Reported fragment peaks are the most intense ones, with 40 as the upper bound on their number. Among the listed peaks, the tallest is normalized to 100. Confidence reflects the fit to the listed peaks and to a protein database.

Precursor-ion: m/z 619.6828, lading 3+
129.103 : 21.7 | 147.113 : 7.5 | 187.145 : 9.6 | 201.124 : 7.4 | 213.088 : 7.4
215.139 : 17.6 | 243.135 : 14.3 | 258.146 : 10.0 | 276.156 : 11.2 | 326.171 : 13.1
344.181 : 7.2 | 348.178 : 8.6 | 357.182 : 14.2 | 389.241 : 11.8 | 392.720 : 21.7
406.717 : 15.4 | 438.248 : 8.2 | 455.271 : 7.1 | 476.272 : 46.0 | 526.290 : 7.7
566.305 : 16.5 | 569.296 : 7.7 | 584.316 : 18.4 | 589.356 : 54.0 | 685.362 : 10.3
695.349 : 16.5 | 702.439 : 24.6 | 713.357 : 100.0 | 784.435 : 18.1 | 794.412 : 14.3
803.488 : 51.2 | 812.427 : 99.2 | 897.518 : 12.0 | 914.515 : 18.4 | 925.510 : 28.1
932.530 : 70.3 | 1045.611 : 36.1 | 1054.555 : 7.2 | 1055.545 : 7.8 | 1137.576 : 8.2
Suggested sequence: EGRLQEVIETLLSLEK (prob. 0.99)
Mass error: +0.6 ppm; Matched intensity: 94%; From protein: 26S proteasome non-ATPase regulatory subunit 12 (Psmd12, Q9D8W5); Residues whose order the peaks leave open: E1-Q5
Peak annotations:
129.103  y1-H2O
147.113  y1
187.145  int(TL-CO)
201.124  int(LS)
215.139  int(TL)
243.135  int(IE)
258.146  y2-H2O
276.156  y2
326.171  int(IET-H2O)
344.181  int(IET)
348.178  b6-H2O 2+
357.182  b6 2+
389.241  y3
406.717  b7 2+
438.248  b4-H2O
455.271  int(GRLQ)
476.272  y4
566.305  b5-H2O
569.296  b10-H2O 2+
584.316  b5
589.356  y5
685.362  a6
695.349  b6-H2O
702.439  y6
713.357  b6
784.435  a7
794.412  b7-H2O
803.488  y7
812.427  b7
897.518  a8
914.515  y8-H2O
925.510  b8
932.530  y8
1045.611  y9
1054.555  b9

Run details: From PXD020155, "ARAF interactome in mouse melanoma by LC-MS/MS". The origin of the sample is Mus musculus. For digestion, trypsin was used. Spectra from Q Exactive HF-X, fragmentation method HCD.